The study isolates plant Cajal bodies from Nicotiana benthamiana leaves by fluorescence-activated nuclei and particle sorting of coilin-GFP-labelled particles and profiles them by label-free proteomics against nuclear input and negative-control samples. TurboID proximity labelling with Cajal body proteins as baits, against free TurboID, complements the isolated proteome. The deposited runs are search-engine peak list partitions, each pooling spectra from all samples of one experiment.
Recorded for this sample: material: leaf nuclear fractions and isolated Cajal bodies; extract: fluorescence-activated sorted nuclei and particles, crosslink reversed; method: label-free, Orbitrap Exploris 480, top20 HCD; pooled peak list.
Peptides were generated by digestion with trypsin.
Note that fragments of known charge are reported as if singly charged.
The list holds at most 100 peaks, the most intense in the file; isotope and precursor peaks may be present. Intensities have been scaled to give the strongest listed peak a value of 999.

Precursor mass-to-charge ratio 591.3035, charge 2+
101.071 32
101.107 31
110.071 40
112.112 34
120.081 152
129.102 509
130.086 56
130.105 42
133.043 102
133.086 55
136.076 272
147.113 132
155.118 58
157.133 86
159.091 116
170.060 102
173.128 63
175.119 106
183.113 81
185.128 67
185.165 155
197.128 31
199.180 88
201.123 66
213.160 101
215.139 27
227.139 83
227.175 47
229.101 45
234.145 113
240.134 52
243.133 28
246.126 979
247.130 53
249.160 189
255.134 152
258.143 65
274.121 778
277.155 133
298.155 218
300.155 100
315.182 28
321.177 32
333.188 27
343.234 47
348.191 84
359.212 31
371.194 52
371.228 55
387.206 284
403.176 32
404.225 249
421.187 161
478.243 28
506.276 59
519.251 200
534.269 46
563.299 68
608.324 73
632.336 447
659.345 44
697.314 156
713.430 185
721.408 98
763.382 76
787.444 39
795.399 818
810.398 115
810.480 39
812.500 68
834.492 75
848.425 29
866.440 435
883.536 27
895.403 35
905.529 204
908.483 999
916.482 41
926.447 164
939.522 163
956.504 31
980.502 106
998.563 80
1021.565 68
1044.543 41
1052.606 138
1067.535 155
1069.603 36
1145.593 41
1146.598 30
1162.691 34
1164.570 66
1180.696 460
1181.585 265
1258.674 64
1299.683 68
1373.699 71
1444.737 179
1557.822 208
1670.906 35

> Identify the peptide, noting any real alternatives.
{"C(cam)LLYLDAGTR": "99%"}

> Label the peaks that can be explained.
a1+ (133.043); immonium Y (136.076); y1+ (175.119); a2+ (246.126); a2+ isotope (247.130); b2+ (274.121); internal LDA (300.155); y3+ (333.188); a3+ (359.212); b3+ (387.206); y4+ (404.225); y5+ (519.251); y6+ (632.336); y7+ (795.399); y8+ (908.483); y9+ (1021.565)

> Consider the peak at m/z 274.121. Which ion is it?
mz=274.121; ion=b2+; description=the first 2 residues (CL), charge 1+

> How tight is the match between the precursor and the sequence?
Computed m/z 591.3028, giving +1.2 ppm error.